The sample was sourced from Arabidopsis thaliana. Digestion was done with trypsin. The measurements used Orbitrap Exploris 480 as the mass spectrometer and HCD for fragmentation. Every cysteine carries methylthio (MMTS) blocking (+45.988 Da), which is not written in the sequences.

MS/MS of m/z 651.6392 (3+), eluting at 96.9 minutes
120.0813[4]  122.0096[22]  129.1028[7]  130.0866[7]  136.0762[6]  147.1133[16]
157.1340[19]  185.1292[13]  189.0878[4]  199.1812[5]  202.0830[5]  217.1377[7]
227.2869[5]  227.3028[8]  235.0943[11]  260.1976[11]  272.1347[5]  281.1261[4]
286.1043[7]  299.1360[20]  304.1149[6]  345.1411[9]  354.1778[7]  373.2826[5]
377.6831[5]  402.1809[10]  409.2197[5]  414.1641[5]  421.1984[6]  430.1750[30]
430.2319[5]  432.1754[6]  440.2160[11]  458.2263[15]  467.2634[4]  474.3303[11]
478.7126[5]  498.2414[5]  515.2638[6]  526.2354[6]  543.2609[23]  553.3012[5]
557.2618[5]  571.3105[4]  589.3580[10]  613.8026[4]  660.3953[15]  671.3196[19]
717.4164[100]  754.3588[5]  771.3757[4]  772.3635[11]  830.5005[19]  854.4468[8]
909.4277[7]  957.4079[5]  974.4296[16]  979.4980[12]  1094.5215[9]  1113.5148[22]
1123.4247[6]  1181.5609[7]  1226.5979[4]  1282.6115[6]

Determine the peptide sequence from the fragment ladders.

The precursor ion at m/z 651.6392 carries charge 3+, so its neutral mass is 1951.896 Da.

y ladder from the C-terminus, baseline water + proton = 19.018:
y1 147.1133: +128.0955 = K
y2 260.1976: +113.0843 = L/I
y3 373.2826: +113.0850 = L/I
y4 474.3303: +101.0477 = T
y5 589.3580: +115.0277 = D
y6 660.3953: +71.0373 = A
y7 717.4164: +57.0211 = G
y8 830.5005: +113.0841 = L/I
y9 979.4980: +148.9975 = C(+45.99)
y10 1094.5215: +115.0235 = D
y11 1181.5609: +87.0394 = S
y12 1282.6115: +101.0506 = T
From the end of the y ladder to the whole peptide (MH+): 670.29 = unidentified residues

b series from the N-terminal end, starting value H+ (1.007):
b ion 299.1360: +298.1287 = unidentified residues
b ion 430.1750: +131.0390 = M
b ion 543.2609: +113.0859 = L/I
b ion 671.3196: +128.0587 = Q
b ion 772.3635: +101.0439 = T
b ion 974.4296: +202.0661 = possibly A + M, or D + S
b ion 1123.4247: +148.9951 = C(+45.99)

Combined: [298.1287]MLQTSDCLGADTLLK. These steps give only the mass of each gap. L = Leu or Ile.

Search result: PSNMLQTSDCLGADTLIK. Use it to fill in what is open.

PSN weighs 298.128, for the gap of 298.1287.
The peptide's calculated mass is 1951.905 Da.

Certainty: 99%
Fragment assignments: 129.10 = y1-H2O, 130.09 = y1-NH3, 147.11 = y1, 189.09 = int(TS), 202.08 = int(SN), 260.20 = y2, 281.13 = b3-H2O, 286.10 = int(TSD-H2O), 299.14 = b3, 304.11 = int(TSD), 345.14 = int(GADT), 373.28 = y3, 402.18 = a4, 430.18 = b4, 430.23 = int(LQTS), 432.18 = int(QTSD), 474.33 = y4, 515.26 = a5, 526.24 = b5-NH3, 543.26 = b5, 589.36 = y5, 660.40 = y6, 671.32 = b6, 717.42 = y7, 754.36 = b7-H2O, 772.36 = b7, 830.50 = y8, 957.41 = b9-NH3, 974.43 = b9, 979.50 = y9, 1094.52 = y10, 1123.42 = b10, 1181.56 = y11, 1282.61 = y12